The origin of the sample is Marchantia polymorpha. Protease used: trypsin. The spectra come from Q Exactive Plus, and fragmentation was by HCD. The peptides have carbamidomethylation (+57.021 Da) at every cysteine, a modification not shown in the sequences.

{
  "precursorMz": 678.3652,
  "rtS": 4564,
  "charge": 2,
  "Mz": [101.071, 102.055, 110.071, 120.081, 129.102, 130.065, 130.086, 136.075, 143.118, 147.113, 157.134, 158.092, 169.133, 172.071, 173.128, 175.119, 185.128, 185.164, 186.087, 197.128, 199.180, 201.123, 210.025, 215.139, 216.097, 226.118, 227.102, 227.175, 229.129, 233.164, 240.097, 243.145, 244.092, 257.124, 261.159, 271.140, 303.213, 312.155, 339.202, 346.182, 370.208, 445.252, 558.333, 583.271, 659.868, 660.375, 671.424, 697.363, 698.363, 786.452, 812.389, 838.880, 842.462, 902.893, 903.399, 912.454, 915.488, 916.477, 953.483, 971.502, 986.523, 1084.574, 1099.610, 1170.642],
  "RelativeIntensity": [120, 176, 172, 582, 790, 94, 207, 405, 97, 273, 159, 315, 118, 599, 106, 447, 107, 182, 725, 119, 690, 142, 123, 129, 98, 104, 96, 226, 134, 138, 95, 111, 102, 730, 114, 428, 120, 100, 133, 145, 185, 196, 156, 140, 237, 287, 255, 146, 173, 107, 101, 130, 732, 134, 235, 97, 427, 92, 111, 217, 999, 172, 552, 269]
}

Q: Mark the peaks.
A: 102.055 -> imm. E, 158.092 -> a2, 175.119 -> y1, 186.087 -> b2, 229.129 -> a3, 240.097 -> b3-NH3, 257.124 -> b3, 271.140 -> VNG internal, 346.182 -> y3, 370.208 -> b4, 445.252 -> y4, 558.333 -> y5, 671.424 -> y6, 786.452 -> y7, 915.488 -> y8, 986.523 -> y9, 1099.610 -> y10, 1170.642 -> y11

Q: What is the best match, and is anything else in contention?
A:
- NAALAEDLLVNGR: 99%